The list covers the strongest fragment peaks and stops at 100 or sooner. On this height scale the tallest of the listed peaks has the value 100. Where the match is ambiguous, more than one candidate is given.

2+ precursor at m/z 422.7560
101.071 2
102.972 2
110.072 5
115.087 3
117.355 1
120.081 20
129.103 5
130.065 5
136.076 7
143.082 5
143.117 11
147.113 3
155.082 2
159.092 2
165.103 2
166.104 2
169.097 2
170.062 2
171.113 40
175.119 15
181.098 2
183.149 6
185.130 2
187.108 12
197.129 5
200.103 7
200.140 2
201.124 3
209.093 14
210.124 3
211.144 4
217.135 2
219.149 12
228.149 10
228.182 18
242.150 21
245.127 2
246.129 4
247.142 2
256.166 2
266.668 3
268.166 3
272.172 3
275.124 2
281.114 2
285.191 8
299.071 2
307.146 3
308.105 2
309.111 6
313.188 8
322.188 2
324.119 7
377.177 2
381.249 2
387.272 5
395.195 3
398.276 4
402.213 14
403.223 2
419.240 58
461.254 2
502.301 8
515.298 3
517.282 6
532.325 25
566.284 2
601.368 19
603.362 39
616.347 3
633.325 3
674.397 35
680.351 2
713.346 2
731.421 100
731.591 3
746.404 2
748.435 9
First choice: LGAALPFR
Confidence in the match: very high
Modified residues: none | Molecular formula: C40H65N11O9 | Matched intensity: 64% | Bond coverage: 7 of 7 | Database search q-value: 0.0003 | Taxon: Equus caballus | Neutral mass: 843.497 Da
Fragment assignments:
731.421 y7
419.240 y3
171.113 b2
603.362 y5
674.397 y6
532.325 y4
242.150 b3
120.081 immonium F
175.119 y1
402.213 y3-NH3
143.117 a2
313.188 b4
285.191 a4
200.103 int GAA
183.149 int LP-CO
143.082 int AA
211.144 int LP
115.087 int AA-CO
266.668 y4²⁺
515.298 y4-NH3
185.130 int AL
322.188 y2
217.135 int PF-CO
245.127 int PF
256.166 int AAL

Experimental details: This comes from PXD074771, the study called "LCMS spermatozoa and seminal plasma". The sample was taken from Equus caballus. Protease for the digest: trypsin. The mass spectrometer used was Q Exactive HF, with HCD as the fragmentation method.